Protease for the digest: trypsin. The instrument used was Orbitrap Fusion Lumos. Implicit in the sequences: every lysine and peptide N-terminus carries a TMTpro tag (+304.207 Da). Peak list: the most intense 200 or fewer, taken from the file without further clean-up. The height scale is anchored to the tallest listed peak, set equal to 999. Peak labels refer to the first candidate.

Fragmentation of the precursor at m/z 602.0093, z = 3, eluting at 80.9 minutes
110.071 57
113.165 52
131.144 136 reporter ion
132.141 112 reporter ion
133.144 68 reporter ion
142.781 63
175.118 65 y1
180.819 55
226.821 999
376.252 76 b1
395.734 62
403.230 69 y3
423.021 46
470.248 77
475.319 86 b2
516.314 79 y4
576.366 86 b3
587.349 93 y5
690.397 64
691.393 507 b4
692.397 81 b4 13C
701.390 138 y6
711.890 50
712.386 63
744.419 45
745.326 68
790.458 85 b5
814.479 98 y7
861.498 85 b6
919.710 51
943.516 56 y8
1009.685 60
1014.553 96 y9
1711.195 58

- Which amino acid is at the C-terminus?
  R, that is, arginine.

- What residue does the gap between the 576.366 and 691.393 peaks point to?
  The gap comes to 115.027. The residue that fits is asparagine (N) with deamidation, residue mass 115.027.

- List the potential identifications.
  AVTN[Deamidated]VAELNALVER (confident, 99%)

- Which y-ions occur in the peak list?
  y1, y3, y4, y5, y6, y7, y8 and y9.

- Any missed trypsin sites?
  No site was missed.

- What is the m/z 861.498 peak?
  That's b6 at m/z 861.498, in other words the first 6 residues (AVTNVA), charge 1+.

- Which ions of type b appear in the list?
  b1, b2, b3, b4, b5 and b6.